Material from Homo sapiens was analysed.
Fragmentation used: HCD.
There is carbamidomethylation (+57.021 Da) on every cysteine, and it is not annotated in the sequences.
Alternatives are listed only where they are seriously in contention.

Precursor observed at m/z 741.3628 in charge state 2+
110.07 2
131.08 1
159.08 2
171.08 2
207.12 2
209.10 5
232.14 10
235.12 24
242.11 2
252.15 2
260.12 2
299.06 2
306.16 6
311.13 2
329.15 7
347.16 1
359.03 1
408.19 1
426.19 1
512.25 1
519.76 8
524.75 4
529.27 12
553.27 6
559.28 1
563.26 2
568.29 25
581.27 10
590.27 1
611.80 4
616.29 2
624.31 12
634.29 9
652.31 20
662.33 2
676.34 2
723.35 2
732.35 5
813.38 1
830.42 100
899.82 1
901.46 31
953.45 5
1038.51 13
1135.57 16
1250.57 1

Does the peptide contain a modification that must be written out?
Nope.

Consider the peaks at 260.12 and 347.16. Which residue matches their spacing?
The gap comes to 87.04. The residue that fits is serine (S), residue mass 87.03.

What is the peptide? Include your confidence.
#1 SATSPHAPGFPAEGR 99%

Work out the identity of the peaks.
110.07 Imm-H, 131.08 a2+, 159.08 b2+, 207.12 internal PH-CO, 209.10 internal HA, 232.14 y2+, 235.12 internal PH, 242.11 b3-H2O+, 260.12 b3+, 306.16 internal PHA, 329.15 b4-H2O+, 347.16 b4+, 426.19 b5-H2O+, 512.25 y5-NH3+, 519.76 y10++, 529.27 y5+, 553.27 a6+, 559.28 y11-H2O++, 563.26 b6-H2O+, 568.29 y11++, 581.27 b6+, 611.80 y12++, 624.31 a7+, 634.29 b7-H2O+, 652.31 b7+, 662.33 y13++, 676.34 y6+, 732.35 parent-H2O++, 813.38 y8-NH3+, 830.42 y8+, 901.46 y9+, 953.45 b10+, 1038.51 y10+, 1135.57 y11+, 1250.57 b13+

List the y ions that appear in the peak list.
y2, y5, y6, y8, y9, y10, y11, y12 and y13.

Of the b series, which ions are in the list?
b2, b3, b4, b6, b7, b10 and b13.

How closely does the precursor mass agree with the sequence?
Error in ppm: +3.5 (calculated m/z 741.3602).

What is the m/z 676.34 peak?
m/z 676.34 is identified as y6+, representing the last 6 residues (FPAEGR), charge 1+.